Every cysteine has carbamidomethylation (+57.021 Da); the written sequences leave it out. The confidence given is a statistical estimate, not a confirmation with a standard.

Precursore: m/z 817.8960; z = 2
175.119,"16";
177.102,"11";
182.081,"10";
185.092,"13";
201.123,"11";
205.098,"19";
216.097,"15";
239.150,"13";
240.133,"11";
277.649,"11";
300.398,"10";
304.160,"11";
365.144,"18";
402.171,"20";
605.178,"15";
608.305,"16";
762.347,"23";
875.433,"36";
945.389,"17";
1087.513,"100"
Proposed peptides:
- GFSQKPDIPTMEER 0.99
PTMs: none | Theoretical neutral mass: 1633.7770 Da | Precursor error: +0.3 ppm | Share of listed intensity explained: 63% | Bonds covered: 7 of 13 | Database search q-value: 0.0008 | Protein: Probable 2,3-bisphosphoglycerate-independent phosphoglycerate mutase (apgM, O66820) | Protein positions: 232-245
Peak identities: 175.119 y1, 177.102 a2, 205.098 b2, 216.097 internal SQ, 304.160 y2, 608.305 y10++, 762.347 y6, 875.433 y7, 1087.513 y9

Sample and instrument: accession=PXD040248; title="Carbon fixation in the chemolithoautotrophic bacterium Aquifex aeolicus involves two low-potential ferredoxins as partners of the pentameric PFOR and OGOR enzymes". The biological material was derived from Aquifex aeolicus. Recorded for this sample: strain: VF5; material: cells; medium: SME mineral medium with thiosulfate under H2/CO2; time: late exponential phase; extract: total protein extract (5% SDS), S-Trap digestion. Proteins were cut into peptides with trypsin. Acquisition details: instrument Q Exactive, fragmentation HCD.